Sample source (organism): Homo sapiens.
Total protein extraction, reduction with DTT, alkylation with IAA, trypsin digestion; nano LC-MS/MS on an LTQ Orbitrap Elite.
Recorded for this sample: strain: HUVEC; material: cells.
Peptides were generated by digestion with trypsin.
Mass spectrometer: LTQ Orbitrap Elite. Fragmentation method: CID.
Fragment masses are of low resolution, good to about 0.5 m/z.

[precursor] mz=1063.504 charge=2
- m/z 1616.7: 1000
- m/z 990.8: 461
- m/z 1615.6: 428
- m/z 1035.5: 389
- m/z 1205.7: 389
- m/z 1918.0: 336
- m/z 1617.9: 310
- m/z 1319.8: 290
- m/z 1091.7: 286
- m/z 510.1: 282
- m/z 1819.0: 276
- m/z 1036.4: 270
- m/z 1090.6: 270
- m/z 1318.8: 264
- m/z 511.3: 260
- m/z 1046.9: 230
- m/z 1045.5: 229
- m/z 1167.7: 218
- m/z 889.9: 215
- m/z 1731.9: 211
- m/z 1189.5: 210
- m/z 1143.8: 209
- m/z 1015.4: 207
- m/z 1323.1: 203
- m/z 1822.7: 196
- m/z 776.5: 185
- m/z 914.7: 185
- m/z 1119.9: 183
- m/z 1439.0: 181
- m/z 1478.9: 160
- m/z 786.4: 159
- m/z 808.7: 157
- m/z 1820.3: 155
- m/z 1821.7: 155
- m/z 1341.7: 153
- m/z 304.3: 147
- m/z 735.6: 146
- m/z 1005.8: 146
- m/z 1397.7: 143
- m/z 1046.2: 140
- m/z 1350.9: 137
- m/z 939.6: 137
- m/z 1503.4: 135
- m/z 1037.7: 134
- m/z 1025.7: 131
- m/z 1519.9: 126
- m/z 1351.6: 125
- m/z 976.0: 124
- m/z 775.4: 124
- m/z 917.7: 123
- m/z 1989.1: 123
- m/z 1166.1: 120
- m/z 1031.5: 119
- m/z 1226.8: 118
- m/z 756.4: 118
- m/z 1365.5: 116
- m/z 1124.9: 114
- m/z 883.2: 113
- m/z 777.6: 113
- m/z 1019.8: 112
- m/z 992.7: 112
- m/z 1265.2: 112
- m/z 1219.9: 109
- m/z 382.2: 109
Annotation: y2 at 304.3, b5 at 510.1, y6 at 775.4, y14++ at 808.7, b18++ at 976.0, b10 at 1035.5, b10 iso1 at 1036.4, y9 at 1090.6, y10 at 1205.7, y11 at 1318.8, b13 at 1350.9, y14 at 1615.6, b17 at 1821.7, b17 iso1 at 1822.7
Ranked matches: {"HAVSDPSILDSLDLNEDER at M+1": "35%", "something else": "65%"}
Precursor neutral mass: 2124.993 Da (M+1 peak)